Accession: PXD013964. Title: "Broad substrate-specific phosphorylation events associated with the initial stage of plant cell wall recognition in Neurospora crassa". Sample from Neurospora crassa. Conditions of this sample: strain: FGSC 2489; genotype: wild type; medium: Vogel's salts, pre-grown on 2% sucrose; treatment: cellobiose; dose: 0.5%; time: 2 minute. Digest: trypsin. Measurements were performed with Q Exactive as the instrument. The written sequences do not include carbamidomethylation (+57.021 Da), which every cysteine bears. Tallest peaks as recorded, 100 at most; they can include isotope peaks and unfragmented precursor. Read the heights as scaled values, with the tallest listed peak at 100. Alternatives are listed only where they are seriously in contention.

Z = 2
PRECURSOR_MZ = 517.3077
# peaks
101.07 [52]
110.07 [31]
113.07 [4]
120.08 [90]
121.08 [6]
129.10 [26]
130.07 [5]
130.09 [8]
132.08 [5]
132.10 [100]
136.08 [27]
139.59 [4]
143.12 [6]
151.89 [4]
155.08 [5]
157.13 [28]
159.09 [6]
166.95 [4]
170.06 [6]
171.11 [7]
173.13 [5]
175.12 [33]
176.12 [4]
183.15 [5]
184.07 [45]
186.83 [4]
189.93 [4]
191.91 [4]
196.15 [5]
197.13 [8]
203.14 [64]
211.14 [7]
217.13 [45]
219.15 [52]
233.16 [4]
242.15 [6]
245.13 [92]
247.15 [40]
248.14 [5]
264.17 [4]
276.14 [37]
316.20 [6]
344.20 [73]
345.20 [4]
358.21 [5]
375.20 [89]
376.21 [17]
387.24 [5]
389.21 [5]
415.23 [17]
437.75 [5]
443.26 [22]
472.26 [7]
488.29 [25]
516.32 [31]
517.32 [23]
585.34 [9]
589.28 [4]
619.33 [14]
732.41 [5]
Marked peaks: {"132.10": "y1 +L", "203.14": "y2 +A", "247.15": "b2 +VF", "375.20": "b3 +Q", "488.29": "b4 +I", "585.34": "b5 +P", "732.41": "b6 +F", "219.15": "a2", "143.12": "VA-CO internal", "171.11": "VA internal", "183.15": "IP-CO internal", "211.14": "IP internal", "217.13": "PF-CO internal", "242.15": "QI internal", "245.13": "PF internal", "276.14": "FQ internal", "344.20": "PFV internal", "358.21": "IPF internal", "415.23": "PFVA internal", "101.07": "immonium Q", "120.08": "immonium F", "121.08": "immonium F isotope", "345.20": "PFV internal isotope", "376.21": "b3 isotope"}
Assignment: VFQIPFVAL
Probability correct: 0.99
PTMs: none
Chemical formula: C53H80N10O11
Monoisotopic mass: 1032.6008 Da
Mass error: +0.0 ppm
Matched intensity: 67%
Backbone bonds with an ion: 7 of 8
Protein match: NAD binding Rossmann fold oxidoreductase (NCU08882, Q7S754)
Position in protein: 20-28
Protein's organism: Neurospora crassa
Neutral mass: 1032.601 Da
Cleavage: one end was not made by the enzyme
Order not shown by the fragments: V1-F2